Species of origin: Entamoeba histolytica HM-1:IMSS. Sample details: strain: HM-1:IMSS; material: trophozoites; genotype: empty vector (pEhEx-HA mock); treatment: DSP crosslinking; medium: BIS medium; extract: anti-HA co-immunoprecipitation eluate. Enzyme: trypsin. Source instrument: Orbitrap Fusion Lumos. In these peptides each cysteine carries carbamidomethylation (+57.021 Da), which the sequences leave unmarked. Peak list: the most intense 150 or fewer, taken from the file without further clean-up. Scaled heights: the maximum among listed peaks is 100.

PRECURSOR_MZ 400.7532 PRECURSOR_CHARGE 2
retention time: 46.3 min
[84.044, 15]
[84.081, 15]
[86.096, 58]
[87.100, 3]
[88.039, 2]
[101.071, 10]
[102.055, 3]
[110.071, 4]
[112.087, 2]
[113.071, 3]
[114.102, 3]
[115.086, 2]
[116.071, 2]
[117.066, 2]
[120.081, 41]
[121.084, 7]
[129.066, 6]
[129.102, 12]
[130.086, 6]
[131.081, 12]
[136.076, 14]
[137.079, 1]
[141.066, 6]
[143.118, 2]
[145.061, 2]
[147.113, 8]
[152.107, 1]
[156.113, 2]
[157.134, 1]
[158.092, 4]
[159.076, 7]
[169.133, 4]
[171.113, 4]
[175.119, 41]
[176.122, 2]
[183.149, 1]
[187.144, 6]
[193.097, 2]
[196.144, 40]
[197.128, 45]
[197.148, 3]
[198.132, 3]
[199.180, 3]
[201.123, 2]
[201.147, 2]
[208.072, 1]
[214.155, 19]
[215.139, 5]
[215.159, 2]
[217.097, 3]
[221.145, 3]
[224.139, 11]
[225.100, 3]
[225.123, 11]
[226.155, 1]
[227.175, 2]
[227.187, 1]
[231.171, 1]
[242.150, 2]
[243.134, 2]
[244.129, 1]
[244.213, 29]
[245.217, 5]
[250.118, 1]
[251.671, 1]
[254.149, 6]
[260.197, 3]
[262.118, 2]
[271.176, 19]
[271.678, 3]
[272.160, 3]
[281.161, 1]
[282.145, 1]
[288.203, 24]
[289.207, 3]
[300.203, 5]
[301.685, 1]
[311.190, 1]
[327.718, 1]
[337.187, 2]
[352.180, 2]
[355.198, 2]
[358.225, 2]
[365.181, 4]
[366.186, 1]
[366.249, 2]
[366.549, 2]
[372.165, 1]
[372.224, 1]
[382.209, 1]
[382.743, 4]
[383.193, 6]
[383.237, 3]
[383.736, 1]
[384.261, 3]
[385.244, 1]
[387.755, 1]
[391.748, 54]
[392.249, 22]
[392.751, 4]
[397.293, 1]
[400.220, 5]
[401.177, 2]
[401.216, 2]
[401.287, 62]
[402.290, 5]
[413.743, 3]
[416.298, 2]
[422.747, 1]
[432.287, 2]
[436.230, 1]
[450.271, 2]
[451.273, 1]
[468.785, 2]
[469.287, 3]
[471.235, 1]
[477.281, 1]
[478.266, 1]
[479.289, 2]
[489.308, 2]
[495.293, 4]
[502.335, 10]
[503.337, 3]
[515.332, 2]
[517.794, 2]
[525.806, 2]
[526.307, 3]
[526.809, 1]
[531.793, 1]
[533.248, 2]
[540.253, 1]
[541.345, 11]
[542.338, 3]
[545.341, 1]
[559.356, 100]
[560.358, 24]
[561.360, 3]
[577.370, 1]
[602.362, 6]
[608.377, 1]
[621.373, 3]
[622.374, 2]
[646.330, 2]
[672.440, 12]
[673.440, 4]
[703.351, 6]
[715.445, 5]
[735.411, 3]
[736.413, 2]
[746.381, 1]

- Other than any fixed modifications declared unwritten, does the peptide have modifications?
  No modifications to list.

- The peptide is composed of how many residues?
  It contains 7 residues.

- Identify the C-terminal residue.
  Arginine (R)

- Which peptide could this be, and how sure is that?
  - QLGTLIR, probability 0.99

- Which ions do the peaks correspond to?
  Q-NH3 immonium	84.044
L/I immonium	86.096
L/I immonium 13C	87.100
a_1+	101.071
R-NH3 immonium	112.087
int(GT-CO)	131.081
int(GT-H2O)	141.066
int(LG-CO)	143.118
y_1-NH3+	158.092
int(GT)	159.076
int(LG)	171.113
y_1+	175.119
y_1+ 13C	176.122
int(TL-CO)	187.144
int(TL-H2O)	197.128
int(TL-H2O) 13C	198.132
int(LI-CO)	199.180
a_2+	214.155
int(TL)	215.139
a_2+ 13C	215.159
b_2-H2O+	224.139
b_2-NH3+	225.123
int(LI)	227.175
b_2+	242.150
y_4++	251.671
int(LGT-H2O)	254.149
a_3+	271.176
int(LGT)	272.160
b_3-H2O+	281.161
b_3-NH3+	282.145
y_2+	288.203
y_2+ 13C	289.207
y_6-H2O++	327.718
b_4-H2O+	382.209
b_4-NH3+	383.193
y_3-NH3+	384.261
int(LGTL)	385.244
p-H2O++	391.748
p-H2O++ 13C	392.249
p-H2O++ 13C2	392.751
b_5-H2O+	495.293
y_4+	502.335
y_4+ 13C	503.337
y_5-H2O+	541.345
y_5+	559.356
y_5+ 13C	560.358
y_5+ 13C2	561.360
b_6-H2O+	608.377
y_6+	672.440
y_6+ 13C	673.440